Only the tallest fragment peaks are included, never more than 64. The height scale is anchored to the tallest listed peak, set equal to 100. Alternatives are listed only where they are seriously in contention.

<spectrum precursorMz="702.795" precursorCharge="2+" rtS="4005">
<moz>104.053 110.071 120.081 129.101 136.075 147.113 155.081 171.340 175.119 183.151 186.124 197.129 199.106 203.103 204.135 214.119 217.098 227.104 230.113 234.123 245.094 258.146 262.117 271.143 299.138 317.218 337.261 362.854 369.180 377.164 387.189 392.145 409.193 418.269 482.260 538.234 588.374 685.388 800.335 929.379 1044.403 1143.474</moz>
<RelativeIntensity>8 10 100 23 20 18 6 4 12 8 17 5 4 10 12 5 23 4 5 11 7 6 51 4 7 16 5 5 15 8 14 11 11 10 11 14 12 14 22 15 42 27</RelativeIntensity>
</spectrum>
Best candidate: FNVDEFDEMMK [firm]
Formula: C61H89N13O21S2
Protein match: 60S ribosomal protein L10 (rpl10, A0AAD8FQ59)
Precursor neutral mass: 1403.575 Da
Order taken from the database: F1-N2, F6-D7
Labelled peaks:
  120.081 imm(F)
  262.117 b2
  1044.403 y8
  1143.474 y9
  129.101 y1-H2O
  800.335 y6
  147.113 y1
  186.124 NV-CO internal
  929.379 y7
  538.234 y4
  234.123 a2
  409.193 y3
  392.145 DEF internal
  104.053 imm(M)
  245.094 b2-NH3
  214.119 NV internal

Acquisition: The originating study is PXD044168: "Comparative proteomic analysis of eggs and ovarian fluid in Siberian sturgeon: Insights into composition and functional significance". Origin (species): Acipenser baerii. Protein cleavage by trypsin. The mass spectrometer was Orbitrap Exploris 480.